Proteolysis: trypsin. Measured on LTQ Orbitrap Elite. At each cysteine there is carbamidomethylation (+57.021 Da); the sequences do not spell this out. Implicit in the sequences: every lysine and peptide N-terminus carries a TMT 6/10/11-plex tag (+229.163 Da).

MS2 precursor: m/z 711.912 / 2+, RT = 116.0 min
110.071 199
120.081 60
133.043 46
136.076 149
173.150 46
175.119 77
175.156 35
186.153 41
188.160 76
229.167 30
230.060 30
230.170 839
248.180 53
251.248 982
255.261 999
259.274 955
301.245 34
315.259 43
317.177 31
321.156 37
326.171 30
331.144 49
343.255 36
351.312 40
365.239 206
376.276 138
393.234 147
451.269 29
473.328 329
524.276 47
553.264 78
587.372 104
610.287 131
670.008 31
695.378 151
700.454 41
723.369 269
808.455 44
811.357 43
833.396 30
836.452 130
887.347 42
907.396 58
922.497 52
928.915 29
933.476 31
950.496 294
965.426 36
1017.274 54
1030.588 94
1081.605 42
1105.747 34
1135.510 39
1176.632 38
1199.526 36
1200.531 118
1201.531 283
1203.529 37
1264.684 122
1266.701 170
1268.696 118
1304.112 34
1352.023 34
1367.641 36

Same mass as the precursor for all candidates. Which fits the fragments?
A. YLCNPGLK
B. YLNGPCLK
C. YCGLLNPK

C - YCGLLNPK.

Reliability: 0.99
Peak labels: 133.04 [Imm-C(cam)], 136.08 [Imm-Y], 230.17 [whole tag], 331.14 [internal CGL], 365.24 [a1], 376.28 [y1], 393.23 [b1], 473.33 [y2], 553.26 [b2], 587.37 [y3], 610.29 [b3], 695.38 [a4], 700.45 [y4], 723.37 [b4], 808.46 [a5], 836.45 [b5], 922.50 [a6], 933.48 [b6-NH3], 950.50 [b6], 1030.59 [y7]